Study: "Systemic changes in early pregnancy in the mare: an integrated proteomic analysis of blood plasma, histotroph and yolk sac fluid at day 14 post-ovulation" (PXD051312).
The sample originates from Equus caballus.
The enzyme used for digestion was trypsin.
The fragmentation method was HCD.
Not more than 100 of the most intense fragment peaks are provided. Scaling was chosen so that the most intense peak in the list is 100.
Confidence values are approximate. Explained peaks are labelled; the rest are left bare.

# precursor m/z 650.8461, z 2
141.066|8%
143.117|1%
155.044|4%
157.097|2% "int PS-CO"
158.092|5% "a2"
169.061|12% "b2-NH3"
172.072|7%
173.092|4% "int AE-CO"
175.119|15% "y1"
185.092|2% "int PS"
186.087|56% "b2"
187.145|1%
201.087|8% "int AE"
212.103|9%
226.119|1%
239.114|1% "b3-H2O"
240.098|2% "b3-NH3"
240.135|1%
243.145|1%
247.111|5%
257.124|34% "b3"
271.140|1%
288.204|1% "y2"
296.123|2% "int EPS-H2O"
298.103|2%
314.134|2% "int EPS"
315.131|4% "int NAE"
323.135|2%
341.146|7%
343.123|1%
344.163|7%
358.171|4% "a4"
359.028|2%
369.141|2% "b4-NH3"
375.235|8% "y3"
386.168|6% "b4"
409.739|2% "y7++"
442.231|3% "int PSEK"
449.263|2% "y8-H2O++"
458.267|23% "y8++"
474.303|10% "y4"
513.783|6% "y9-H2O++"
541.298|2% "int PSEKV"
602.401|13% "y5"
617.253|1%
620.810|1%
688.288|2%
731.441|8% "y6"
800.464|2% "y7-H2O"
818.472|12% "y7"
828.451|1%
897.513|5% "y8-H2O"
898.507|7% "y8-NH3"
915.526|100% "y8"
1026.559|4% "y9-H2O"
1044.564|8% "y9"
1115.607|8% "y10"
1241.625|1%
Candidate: ANAEPSEKVSLR, firm, 99%
PTMs: none; Calculated monoisotopic mass: 1299.6783 Da; Precursor mass error: -0.5 ppm; Bond coverage: 10 of 11; Source protein: CD109 antigen (CD109, A0A3Q2H3X2); Precursor neutral mass: 1299.678 Da; Order not shown by the fragments: A1-N2